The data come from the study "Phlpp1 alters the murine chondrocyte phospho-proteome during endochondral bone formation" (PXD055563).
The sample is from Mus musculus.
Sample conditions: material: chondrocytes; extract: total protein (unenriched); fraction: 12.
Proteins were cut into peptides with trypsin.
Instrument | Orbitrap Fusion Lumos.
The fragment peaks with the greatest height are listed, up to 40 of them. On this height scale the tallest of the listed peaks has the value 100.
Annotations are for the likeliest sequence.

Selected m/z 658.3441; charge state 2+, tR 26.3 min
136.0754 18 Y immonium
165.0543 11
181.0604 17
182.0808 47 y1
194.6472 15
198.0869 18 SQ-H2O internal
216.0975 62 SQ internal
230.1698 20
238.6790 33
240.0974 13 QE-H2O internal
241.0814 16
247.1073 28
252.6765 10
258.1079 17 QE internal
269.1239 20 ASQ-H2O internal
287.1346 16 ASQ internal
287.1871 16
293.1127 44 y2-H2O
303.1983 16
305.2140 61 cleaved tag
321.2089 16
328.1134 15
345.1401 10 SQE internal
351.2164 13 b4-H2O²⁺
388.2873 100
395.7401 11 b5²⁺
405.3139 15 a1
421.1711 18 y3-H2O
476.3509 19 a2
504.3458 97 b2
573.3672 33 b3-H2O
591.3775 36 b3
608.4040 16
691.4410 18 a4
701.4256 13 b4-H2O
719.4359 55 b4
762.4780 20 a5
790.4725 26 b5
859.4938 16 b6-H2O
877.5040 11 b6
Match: K[TMTpro]ASQASQEY
Posterior probability: 90%
Modified residues: a TMTpro tag on K1; Calculated mass: 1314.6740 Da; Precursor mass error: -0.3 ppm; Bonds covered: 6 of 8; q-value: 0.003; Protein's organism: Mus musculus; Observed mass: 1314.674 Da; Order not shown by the fragments: K1-A2, Q7-E8